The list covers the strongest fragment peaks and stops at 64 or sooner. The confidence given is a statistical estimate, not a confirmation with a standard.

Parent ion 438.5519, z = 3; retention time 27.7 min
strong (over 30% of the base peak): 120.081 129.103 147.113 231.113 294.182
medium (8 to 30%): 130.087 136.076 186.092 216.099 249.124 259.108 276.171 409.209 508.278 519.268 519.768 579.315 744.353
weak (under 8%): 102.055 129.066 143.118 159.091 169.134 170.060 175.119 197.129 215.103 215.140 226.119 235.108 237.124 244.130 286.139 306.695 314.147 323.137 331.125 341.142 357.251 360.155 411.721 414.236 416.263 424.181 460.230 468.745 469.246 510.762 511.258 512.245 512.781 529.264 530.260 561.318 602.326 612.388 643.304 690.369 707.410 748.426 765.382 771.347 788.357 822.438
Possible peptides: {"EFTNDKAVDFK": 0.99}
PTMs: none | Error: +3.0 ppm | Bonds covered: 9 of 10 | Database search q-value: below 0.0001 | Observed mass: 1312.634 Da
Peak annotations: 102.055 a1, 120.081 imm F, 129.103 y1-H2O, 130.087 y1-NH3, 147.113 y1, 215.103 int VD, 216.099 int TN, 244.130 int DK, 249.124 a2, 259.108 b2-H2O, 276.171 y2-H2O, 286.139 int AVD, 294.182 y2, 331.125 int TND, 360.155 b3-H2O, 409.209 y3, 411.721 y7²⁺, 414.236 int DKAV, 460.230 y8-NH3²⁺, 468.745 y8²⁺, 508.278 y4, 519.268 y9²⁺, 519.768 y9²⁺ 13C, 579.315 y5, 707.410 y6, 788.357 b7-H2O, 822.438 y7

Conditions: The specimen is from Burkholderia sp. H5.7(2011). Experimental condition: strain: SRS-46; genome: SAMN08567954; material: cells; treatment: untreated (no uranium); dose: 0 µM uranium; time: 1 day; medium: 4 M medium with 0.04% yeast extract. Enzyme used for proteolysis: trypsin. Acquired on Q Exactive.